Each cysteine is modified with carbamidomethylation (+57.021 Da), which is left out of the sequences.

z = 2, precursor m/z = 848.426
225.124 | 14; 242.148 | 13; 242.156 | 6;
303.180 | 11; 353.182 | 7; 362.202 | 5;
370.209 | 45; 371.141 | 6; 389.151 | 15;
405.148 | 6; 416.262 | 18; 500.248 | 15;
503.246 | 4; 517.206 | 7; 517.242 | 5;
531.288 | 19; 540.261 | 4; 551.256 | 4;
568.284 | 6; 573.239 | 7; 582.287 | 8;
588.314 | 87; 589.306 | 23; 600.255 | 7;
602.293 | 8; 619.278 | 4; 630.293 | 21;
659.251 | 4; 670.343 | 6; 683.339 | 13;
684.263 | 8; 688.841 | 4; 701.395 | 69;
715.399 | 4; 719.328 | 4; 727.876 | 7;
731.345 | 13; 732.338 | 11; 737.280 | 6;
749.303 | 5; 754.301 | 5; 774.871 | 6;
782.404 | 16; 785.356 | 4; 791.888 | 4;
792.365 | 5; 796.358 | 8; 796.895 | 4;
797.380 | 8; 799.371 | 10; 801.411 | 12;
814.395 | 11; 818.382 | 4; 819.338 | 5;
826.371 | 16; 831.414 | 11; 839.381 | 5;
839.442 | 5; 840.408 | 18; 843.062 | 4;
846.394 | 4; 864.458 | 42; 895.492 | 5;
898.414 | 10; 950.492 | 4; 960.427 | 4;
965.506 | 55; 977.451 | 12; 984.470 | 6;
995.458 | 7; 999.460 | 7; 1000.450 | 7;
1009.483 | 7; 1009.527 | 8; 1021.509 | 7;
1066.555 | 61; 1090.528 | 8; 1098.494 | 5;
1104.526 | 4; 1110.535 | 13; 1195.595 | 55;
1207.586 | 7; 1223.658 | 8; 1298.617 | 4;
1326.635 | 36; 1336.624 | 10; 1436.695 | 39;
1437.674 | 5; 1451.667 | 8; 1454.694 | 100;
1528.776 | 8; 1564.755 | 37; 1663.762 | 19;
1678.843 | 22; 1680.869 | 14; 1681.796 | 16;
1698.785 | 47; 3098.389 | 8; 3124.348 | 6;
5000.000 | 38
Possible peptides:
1) LQQMETTYLGDLQR (0.99)
Elemental formula: C72H118N20O25S; Intensity explained: 57%; Bond coverage: 12 of 13; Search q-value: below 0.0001; Precursor neutral mass: 1694.837 Da
Explained peaks:
y12	1454.694
y5	588.314
y6	701.395
y9	1066.555
y8	965.506
y10	1195.595
b3	370.209
y7	864.458
y12-H2O	1436.695
y13-H2O	1564.755
y11	1326.635
y10-H2O^2	589.306
b5	630.293
y4	531.288
y3	416.262
QME internal	389.151
b2-NH3	225.124
b6	731.345
b2	242.148
b8-H2O	977.451
y2	303.180
b9-H2O	1090.528
b3-NH3	353.182
QQME internal	517.206
b8	995.458
QME-H2O internal	371.141
y12-NH3	1437.674
y12-NH3^2	719.328
y13^2	791.888

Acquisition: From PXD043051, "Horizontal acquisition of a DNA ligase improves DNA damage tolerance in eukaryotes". The sample originates from Adineta vaga. Conditions of this sample: material: whole animal soluble protein extract. The digest was prepared with trypsin. Tandem mass spectra were obtained on timsTOF Pro.